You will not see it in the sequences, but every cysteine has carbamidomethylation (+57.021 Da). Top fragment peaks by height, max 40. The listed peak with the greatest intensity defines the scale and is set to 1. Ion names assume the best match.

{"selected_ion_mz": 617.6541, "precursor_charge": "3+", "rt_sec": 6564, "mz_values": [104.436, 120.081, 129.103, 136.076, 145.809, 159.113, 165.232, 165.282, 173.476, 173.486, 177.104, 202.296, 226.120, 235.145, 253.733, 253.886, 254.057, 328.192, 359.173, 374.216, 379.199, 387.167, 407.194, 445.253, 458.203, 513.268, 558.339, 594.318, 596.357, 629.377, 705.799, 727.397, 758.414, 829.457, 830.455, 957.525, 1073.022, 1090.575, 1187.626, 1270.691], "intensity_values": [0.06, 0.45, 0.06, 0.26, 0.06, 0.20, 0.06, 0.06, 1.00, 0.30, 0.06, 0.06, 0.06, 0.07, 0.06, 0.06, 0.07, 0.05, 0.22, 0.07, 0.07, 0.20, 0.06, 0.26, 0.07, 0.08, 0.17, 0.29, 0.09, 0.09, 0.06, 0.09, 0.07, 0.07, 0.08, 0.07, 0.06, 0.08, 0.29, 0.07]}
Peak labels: y1-H2O = 129.103, immonium Y = 136.076, a2 = 159.113, b3-H2O = 226.120, a4 = 379.199, b4 = 407.194, y10²⁺ = 594.318, y5 = 596.357, y6 = 727.397, y9 = 1090.575, y10 = 1187.626
Best match: VSGYVGTPSYLMHLAQK (very likely, 90%)
Modified residues: none
Molecular formula: C84H131N21O24S
Monoisotopic mass: 1849.9397 Da
Precursor mass error: +0.4 ppm
Bonds covered: 5 of 16
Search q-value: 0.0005
From protein: Phenylacetate-coenzyme A ligase, putative (DVU_3253, Q726B2)
Protein's organism: Nitratidesulfovibrio vulgaris
Neutral mass: 1849.940 Da
Residues whose order the peaks leave open: V1-Y4, V5-T7, S9-L11, H13-K17

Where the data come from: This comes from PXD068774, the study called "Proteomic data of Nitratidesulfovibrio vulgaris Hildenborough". Sample origin: Nitratidesulfovibrio vulgaris str. Hildenborough. Conditions of this sample: strain: Hildenborough DSM 644; material: whole cell pellet; treatment: no sulfamethoxazole; dose: 0 µM; medium: hydrogen, acetate, sulfate; time: day 31, late stationary phase; extract: tryptic digest of crude extract. Proteolysis: trypsin. Acquisition details: instrument Orbitrap Fusion, fragmentation HCD.